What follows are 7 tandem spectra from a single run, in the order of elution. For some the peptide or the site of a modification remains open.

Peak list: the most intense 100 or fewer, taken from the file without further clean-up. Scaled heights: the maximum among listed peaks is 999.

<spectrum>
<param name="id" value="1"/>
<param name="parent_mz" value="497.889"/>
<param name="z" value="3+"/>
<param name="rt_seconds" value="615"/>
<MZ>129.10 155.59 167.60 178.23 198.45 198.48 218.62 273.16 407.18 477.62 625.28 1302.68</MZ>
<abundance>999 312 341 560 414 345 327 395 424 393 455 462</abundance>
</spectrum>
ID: no reliable match
Neutral mass: 1490.645 Da

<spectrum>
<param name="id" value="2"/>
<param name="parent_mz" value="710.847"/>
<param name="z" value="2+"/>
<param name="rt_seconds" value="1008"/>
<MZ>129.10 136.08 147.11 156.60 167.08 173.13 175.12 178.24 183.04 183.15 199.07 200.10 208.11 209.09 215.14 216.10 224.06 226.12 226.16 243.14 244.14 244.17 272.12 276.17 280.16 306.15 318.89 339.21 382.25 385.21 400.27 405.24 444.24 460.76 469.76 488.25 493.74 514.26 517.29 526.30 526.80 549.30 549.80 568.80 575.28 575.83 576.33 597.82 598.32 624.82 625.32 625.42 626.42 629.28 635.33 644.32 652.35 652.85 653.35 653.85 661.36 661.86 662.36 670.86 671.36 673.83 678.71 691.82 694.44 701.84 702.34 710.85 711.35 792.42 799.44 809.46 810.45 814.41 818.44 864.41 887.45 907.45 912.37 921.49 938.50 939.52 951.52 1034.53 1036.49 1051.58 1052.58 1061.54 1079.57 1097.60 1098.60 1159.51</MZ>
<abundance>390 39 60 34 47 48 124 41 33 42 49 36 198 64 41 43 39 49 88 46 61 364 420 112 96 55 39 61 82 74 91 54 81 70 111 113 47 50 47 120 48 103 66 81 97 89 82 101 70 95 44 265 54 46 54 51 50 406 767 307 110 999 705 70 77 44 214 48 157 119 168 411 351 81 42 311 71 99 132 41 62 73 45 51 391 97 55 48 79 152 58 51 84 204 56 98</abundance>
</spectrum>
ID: GDVLEDS[Phospho]PKRPK (confidence 99%)
PTMs: phosphorylation on S7 | Calculated mass: 1419.6759 Da | Neutral mass: 1419.679 Da
Ions assigned:
y1: 147.11
y2: 244.17
y3: 400.27
y5: 625.42
y6: 792.42
y7: 907.45
y8: 1036.49
y9^2+: 575.28
y10^2+: 624.82
b3: 272.12
b4: 385.21
b5: 514.26
b6: 629.28
y1-H2O: 129.10
y2-H2O: 226.16
y6-H3PO4: 694.44
y7-H3PO4: 809.46
y7-H3PO4^2+: 405.24
y8-H3PO4: 938.50
y8-H3PO4^2+: 469.76
y9-H3PO4: 1051.58
y9-H3PO4^2+: 526.30
y10-H3PO4^2+: 575.83
y11-NH3^2+: 673.83
b10-H3PO4: 1079.57
b10-H2O: 1159.51
precursor-H3PO4^2+: 661.86
precursor-H2O^2+: 701.84
precursor-NH3^2+: 702.34
precursor^2+: 710.85
LE-CO internal: 215.14
LE internal: 243.14
y9-H3PO4^2+ 13C: 526.80
y10-H3PO4^2+ 13C: 576.33
y10^2+ 13C: 625.32
y5 13C: 626.42
precursor-H3PO4^2+ 13C: 662.36
precursor^2+ 13C: 711.35
y9-H3PO4 13C: 1052.58

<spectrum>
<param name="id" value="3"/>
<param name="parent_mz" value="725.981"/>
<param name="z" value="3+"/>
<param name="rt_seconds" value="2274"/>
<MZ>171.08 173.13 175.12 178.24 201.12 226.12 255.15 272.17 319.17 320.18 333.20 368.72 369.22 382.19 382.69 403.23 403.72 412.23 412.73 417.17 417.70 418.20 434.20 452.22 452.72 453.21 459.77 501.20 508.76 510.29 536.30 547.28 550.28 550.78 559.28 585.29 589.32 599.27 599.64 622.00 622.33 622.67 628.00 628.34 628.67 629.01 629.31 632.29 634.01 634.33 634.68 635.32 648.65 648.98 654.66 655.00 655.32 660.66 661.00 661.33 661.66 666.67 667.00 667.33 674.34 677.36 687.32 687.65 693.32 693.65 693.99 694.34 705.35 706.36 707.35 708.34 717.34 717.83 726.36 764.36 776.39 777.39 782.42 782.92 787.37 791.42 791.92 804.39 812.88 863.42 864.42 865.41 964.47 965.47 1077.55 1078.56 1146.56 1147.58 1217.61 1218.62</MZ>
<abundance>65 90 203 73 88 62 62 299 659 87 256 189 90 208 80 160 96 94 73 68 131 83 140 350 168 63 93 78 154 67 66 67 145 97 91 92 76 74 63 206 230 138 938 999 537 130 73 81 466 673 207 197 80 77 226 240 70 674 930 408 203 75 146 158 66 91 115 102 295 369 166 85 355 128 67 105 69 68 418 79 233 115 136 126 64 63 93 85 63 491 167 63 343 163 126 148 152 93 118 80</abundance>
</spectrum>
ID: LSRS[Phospho]RT[Phospho]AS[Phospho]LTSAASIDGSR (confidence 75%); LS[Phospho]RSRT[Phospho]AS[Phospho]LTSAASIDGSR (confidence 15%); LS[Phospho]RS[Phospho]RTAS[Phospho]LTSAASIDGSR (confidence 5%)
Localization is not certain.
Neutral mass: 2174.921 Da
Ions assigned under the best match:
y1: 175.12
y3: 319.17
y4: 434.20
y5: 547.28
y7: 705.35
y8: 776.39
y9: 863.42
y10: 964.47
y11: 1077.55
b2: 201.12
y4-NH3: 417.17
y13-H3PO4: 1217.61
b6-H3PO4^2+: 382.19
b7-H3PO4^2+: 417.70
b8-H3PO4^2+: 501.20
a2: 173.13
precursor-H3PO4^3+: 693.32
y3 13C: 320.18
b6-H3PO4^2+ 13C: 382.69
b7-H3PO4^2+ 13C: 418.20
precursor-H3PO4^3+ 13C: 693.65
precursor-H3PO4^3+ 13C2: 693.99
y7 13C: 706.36
y8 13C: 777.39
y10 13C: 965.47
y11 13C: 1078.56
y13-H3PO4 13C: 1218.62

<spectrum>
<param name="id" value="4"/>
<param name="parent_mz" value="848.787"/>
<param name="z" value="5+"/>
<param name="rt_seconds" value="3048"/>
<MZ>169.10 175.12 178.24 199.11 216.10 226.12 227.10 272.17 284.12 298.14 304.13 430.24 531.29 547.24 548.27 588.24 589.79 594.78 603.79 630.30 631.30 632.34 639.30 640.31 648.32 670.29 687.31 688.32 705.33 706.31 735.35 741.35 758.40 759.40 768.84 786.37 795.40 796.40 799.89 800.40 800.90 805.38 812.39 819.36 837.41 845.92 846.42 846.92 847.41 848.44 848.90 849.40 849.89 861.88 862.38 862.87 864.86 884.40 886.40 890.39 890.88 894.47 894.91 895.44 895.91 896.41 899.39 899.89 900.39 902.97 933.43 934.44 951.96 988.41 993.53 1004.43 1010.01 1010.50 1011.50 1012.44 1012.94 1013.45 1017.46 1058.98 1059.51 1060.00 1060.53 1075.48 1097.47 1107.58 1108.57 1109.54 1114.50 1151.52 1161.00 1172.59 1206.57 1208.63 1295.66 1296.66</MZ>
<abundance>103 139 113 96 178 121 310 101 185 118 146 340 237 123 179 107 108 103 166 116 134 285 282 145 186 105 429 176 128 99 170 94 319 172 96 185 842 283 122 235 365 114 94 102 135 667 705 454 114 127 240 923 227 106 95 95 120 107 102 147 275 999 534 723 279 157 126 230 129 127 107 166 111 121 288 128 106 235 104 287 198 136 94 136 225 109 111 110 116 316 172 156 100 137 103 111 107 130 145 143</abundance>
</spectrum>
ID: QRPHESPC[Carbamidomethyl]TLAC[Carbamidomethyl]DTSGPEVSQIPC[Carbamidomethyl]RPQPQS[Phospho]PLGSQEK picked at isotope +1 (confidence 90%)
PTMs: carbamidomethylation on C8, carbamidomethylation on C12, carbamidomethylation on C24 and phosphorylation on S30 | Calculated mass: 4237.8980 Da | Neutral mass: 4238.899 Da (M+1 peak)
Ions assigned:
y5: 548.27
y7: 758.40
y15^2+: 894.91
y18^2+: 1058.98
b5: 648.32
b6: 735.35
b9^2+: 547.24
b10: 1206.57
b10^2+: 603.79
b11^2+: 639.30
b16^2+: 899.39
b18^2+: 1012.44
y15-H3PO4^2+: 845.92
y15-NH3^2+: 886.40
y18-H3PO4^2+: 1010.01
y21-H3PO4^2+: 1172.59
b5-H2O: 630.30
b5-NH3: 631.30
b9-H2O: 1075.48
b10-H2O^2+: 594.78
b15-H2O^2+: 861.88
b16-H2O^2+: 890.39
b16-NH3^2+: 890.88
b21-NH3^2+: 1161.00
GPE internal: 284.12
y7 13C: 759.40
y15-H3PO4^2+ 13C: 846.42
y15-H3PO4^2+ 13C2: 846.92
b15-H2O^2+ 13C: 862.38
b15-H2O^2+ 13C2: 862.87
b16^2+ 13C: 899.89
b16^2+ 13C2: 900.39
b18^2+ 13C: 1012.94

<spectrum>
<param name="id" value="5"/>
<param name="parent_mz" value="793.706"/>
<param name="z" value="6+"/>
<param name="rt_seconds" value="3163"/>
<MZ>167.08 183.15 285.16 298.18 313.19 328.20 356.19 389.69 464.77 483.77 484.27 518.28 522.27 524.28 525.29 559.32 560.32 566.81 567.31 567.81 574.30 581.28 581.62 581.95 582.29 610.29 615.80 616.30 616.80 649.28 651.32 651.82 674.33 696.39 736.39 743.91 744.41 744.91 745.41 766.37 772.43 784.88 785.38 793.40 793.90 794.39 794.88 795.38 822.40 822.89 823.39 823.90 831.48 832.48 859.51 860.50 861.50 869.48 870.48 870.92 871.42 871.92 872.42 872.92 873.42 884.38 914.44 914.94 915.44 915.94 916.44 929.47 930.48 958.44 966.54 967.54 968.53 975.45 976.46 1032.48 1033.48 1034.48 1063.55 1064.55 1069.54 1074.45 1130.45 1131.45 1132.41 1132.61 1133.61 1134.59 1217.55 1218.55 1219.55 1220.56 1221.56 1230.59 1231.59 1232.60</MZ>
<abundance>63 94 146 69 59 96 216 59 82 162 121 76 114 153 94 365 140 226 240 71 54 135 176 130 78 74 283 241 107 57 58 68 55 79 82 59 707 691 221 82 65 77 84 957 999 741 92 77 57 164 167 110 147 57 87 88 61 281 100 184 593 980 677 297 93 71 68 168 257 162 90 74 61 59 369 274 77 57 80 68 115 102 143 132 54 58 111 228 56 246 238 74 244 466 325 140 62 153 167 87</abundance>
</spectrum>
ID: none found
Neutral mass: 4756.192 Da

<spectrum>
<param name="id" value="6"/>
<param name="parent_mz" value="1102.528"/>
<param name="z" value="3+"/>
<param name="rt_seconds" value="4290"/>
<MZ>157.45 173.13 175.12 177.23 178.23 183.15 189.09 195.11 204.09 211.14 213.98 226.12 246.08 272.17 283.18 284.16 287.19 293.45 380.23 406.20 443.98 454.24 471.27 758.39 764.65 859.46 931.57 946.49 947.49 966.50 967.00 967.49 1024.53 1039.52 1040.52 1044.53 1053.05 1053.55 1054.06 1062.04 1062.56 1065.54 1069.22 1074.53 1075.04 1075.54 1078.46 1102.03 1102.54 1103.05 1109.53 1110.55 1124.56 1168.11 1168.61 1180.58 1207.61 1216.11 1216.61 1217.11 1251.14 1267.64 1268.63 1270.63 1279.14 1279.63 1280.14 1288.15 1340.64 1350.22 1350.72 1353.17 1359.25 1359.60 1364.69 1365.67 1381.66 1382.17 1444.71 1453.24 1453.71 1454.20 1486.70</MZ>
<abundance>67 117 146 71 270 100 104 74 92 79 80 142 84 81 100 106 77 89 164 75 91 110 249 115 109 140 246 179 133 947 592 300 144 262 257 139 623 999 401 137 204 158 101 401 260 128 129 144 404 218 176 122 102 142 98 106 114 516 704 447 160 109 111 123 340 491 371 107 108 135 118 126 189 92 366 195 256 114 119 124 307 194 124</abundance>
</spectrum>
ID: TSLGSGFGS[Phospho]PSVTDSRPLNPSAYSSSTLPAQR picked at isotope +1 (confidence 65%); TSLGS[Phospho]GFGSPSVTDSRPLNPSAYSSSTLPAQR picked at isotope +1 (confidence 20%); none of these (confidence 15%)
Localization is not certain.
Neutral mass: 3304.562 Da (M+1 peak)
Ions assigned under the best match:
y1: 175.12
y4: 471.27
y8: 859.46
y9: 946.49
y11: 1180.58
y12: 1267.64
y13: 1364.69
y18^2+: 966.50
y20^2+: 1074.53
y23^2+: 1216.11
b2: 189.09
y4-NH3: 454.24
y20-H2O^2+: 1065.54
y23-NH3^2+: 1207.61
y25-H3PO4^2+: 1279.14
b3-H2O: 284.16
y9 13C: 947.49
y18^2+ 13C: 967.00
y18^2+ 13C2: 967.49
y23^2+ 13C: 1216.61
y23^2+ 13C2: 1217.11
y12 13C: 1268.63
y25-H3PO4^2+ 13C: 1279.63
y25-H3PO4^2+ 13C2: 1280.14

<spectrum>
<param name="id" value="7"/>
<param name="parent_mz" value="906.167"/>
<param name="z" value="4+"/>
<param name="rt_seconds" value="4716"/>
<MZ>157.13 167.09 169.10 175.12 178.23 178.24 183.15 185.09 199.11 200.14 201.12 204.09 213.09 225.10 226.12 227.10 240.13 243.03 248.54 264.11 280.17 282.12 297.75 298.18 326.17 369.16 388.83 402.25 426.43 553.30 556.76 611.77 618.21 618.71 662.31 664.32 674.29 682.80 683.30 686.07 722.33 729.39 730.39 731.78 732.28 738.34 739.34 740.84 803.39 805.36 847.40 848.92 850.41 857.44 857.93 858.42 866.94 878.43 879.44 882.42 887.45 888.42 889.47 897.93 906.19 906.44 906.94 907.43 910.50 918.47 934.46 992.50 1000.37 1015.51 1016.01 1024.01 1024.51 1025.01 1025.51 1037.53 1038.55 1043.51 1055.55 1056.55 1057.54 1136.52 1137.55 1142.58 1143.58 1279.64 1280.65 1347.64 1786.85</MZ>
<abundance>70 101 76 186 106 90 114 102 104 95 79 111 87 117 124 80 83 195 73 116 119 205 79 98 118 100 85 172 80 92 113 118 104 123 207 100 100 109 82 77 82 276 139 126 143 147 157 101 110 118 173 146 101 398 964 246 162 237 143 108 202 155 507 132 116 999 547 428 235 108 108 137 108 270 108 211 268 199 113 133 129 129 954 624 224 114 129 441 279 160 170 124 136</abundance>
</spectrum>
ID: SGHSDS[Phospho]N[Deamidated]GFAGHINLPDLVQQSHSPAGTPTEGLGR (confidence 90%)
PTMs: phosphorylation on S6 and deamidation on N7 | Calculated mass: 3620.6281 Da | Neutral mass: 3620.639 Da
Ions assigned:
y1: 175.12
y4: 402.25
y7: 729.39
y9: 887.45
y11: 1055.55
y12: 1142.58
y13: 1279.64
y20^2+: 1024.01
b3: 282.12
b4: 369.16
b12^2+: 618.21
b14^2+: 731.78
y11-H2O: 1037.53
y16-NH3^2+: 803.39
y20-NH3^2+: 1015.51
b3-H2O: 264.11
b11-H3PO4: 1000.37
b15-H3PO4^2+: 739.34
b27-H3PO4^2+: 1347.64
PAG internal: 226.12
LPD internal: 326.17
b12^2+ 13C: 618.71
y7 13C: 730.39
b14^2+ 13C: 732.28
y20-NH3^2+ 13C: 1016.01
y20^2+ 13C: 1024.51
y20^2+ 13C2: 1025.01
y20^2+ 13C3: 1025.51
y11 13C: 1056.55
y12 13C: 1143.58
y13 13C: 1280.65

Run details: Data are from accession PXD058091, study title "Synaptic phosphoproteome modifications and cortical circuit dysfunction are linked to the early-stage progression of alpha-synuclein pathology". Sample species: Mus musculus. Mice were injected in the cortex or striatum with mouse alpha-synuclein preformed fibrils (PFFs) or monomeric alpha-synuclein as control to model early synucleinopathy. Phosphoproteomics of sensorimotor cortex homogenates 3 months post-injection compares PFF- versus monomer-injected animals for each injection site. The sample: strain: C57; material: sensorimotor cortex homogenate; treatment: alpha-synuclein preformed fibrils; time: 3 months post-injection; extract: phosphopeptide enrichment (PolyMAC). Enzyme used for proteolysis: trypsin. MS2 spectra: HCD, acquired on Orbitrap Fusion Lumos.